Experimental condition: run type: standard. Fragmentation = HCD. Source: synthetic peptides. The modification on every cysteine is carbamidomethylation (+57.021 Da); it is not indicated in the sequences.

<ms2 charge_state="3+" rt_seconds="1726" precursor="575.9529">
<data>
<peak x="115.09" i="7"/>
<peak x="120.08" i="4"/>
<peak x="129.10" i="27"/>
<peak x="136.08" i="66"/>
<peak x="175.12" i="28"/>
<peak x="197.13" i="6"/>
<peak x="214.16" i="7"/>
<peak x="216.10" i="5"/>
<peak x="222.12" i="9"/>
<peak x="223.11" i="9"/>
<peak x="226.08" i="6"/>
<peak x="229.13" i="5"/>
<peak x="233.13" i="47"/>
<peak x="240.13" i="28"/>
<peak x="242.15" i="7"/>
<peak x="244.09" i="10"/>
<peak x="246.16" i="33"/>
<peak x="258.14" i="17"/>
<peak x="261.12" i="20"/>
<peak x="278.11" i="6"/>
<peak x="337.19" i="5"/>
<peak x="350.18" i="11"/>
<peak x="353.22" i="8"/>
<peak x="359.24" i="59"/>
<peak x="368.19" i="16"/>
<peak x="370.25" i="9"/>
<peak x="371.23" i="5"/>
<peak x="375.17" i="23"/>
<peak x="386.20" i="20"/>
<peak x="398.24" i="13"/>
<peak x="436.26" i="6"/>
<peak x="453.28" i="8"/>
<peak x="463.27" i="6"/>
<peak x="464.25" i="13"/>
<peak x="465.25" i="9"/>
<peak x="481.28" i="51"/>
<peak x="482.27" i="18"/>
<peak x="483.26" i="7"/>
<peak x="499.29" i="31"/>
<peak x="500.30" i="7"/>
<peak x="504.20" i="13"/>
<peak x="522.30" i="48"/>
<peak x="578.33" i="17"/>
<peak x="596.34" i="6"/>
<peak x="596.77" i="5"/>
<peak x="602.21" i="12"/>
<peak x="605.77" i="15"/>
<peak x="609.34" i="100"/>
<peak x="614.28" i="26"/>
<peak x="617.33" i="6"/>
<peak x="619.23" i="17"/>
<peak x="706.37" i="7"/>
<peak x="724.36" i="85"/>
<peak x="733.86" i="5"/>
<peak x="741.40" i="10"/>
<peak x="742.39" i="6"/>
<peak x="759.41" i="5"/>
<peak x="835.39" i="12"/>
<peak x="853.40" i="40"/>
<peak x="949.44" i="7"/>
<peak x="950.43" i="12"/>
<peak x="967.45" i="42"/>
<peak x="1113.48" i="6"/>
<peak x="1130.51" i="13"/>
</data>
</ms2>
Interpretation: EKQLPYNEDSYLAR, probability 99%
Modified residues: none
Calculated mass: 1724.8370 Da
Matched intensity: 80%
Bonds covered: 12 of 13
Neutral mass: 1724.837 Da
Annotated peaks: y1 +R at 175.12 | y2 +A at 246.16 | y3 +L at 359.24 | y4 +Y at 522.30 | y5 +S at 609.34 | y6 +D at 724.36 | y7 +E at 853.40 | y8 +N at 967.45 | y9 +Y at 1130.51 | y10 2+ +P at 614.28 | b2 +EK at 258.14 | b3 +Q at 386.20 | b4 +L at 499.29 | b5 +P at 596.34 | b6 +Y at 759.41 | y2-NH3 at 229.13 | y7-H2O at 835.39 | y8-H2O at 949.44 | y8-NH3 at 950.43 | y9-NH3 at 1113.48 | y10-NH3 2+ at 605.77 | b2-H2O at 240.13 | b3-H2O at 368.19 | b4-H2O at 481.28 | b5-H2O at 578.33 | b6-H2O at 741.40 | int(QL-CO) at 214.16 | int(NE-CO) at 216.10 | int(NE-H2O) at 226.08 | int(PY-CO) at 233.13 | int(QL) at 242.15 | int(NE) at 244.09 | int(PY) at 261.12 | int(YN) at 278.11 | int(KQL) at 370.25 | int(PYN) at 375.17 | int(PYNED) at 619.23 | imm. Y at 136.08